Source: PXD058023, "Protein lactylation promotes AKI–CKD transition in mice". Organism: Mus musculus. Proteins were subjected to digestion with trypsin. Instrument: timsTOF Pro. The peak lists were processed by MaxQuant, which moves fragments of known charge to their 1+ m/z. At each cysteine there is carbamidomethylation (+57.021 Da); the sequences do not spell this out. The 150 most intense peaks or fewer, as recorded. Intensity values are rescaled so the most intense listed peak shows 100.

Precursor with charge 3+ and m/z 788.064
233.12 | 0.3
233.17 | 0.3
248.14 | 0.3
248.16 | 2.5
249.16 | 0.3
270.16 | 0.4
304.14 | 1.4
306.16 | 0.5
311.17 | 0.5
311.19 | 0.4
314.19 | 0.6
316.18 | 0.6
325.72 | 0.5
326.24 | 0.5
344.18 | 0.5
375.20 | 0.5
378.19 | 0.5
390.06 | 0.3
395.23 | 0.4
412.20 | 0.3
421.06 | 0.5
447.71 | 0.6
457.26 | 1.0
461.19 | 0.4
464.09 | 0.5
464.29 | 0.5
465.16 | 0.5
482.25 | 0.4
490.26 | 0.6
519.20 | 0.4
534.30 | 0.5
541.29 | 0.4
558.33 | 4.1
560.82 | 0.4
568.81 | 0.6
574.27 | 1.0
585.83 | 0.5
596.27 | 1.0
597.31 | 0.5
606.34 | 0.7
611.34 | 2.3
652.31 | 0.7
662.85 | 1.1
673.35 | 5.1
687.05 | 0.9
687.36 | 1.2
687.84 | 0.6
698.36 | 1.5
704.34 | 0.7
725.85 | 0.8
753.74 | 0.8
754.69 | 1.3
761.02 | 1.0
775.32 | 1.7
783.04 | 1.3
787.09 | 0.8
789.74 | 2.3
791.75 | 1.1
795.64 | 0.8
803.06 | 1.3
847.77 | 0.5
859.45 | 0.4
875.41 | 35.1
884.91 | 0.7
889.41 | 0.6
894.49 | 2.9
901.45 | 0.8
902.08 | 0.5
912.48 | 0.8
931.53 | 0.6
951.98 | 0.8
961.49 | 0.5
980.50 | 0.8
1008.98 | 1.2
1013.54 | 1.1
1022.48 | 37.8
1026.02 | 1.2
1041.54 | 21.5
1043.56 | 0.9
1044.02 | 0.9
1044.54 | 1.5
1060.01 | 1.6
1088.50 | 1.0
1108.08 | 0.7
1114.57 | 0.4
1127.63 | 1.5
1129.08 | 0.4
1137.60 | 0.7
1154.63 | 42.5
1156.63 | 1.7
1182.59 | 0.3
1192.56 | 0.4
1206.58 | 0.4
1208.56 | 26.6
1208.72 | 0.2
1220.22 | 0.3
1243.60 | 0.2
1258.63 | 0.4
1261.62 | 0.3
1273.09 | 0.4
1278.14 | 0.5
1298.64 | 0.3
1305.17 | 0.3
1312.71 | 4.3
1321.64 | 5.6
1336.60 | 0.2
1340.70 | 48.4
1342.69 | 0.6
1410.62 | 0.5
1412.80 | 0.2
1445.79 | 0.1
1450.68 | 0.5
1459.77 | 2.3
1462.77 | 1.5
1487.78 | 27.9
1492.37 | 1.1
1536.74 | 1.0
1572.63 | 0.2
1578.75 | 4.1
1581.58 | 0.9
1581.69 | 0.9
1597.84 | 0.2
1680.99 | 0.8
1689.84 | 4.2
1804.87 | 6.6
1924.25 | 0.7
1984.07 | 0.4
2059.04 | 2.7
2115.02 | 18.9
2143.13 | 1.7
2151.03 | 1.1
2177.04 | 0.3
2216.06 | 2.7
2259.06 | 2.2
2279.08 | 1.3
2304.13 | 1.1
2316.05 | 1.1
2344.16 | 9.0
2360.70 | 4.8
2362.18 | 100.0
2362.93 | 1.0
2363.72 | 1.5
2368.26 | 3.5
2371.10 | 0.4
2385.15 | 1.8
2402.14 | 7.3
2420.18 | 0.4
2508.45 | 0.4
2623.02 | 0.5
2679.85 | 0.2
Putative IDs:
- M[Oxidation]RPPLSK[hydroxyisobutyryl]ELWFSDDPNVTK - fairly high
Formula: C106H164N26O33S | Monoisotopic mass: 2361.1675 Da | Intensity explained: 79% | From protein: Apoptosis-inducing factor 1, mitochondrial (Aifm1, Q9Z0X1) | Protein positions: 170-188 | Protein's organism: Mus musculus | Observed mass: 2361.170 Da | Peptide ends: one end was not made by the enzyme | Residues the ladder does not order: P3-L5, S12-D13, P15-V17
Annotation:
ion	m/z
y2	248.16
y2 isotope	249.16
b2	304.14
internal K[hydroxyisobutyryl]E	344.18
internal PPLS	395.23
y5-NH3	541.29
y5	558.33
b9-H2O 2+	568.81
y10-NH3 2+	596.27
b5	611.34
y11-H2O 2+	652.31
y6	673.35
b6	698.36
y12 2+	725.85
y8	875.41
b7-H2O	894.49
a8	1013.54
y9	1022.48
b8	1041.54
y18 2+	1108.08
b9-NH3	1137.60
b9	1154.63
y10	1208.56
a10	1312.71
y11	1321.64
b10	1340.70
y12	1450.68
a11	1459.77
b11	1487.78
b13	1689.84
b14	1804.87
y17	2059.04
b17	2115.02
b18	2216.06
precursor	2362.18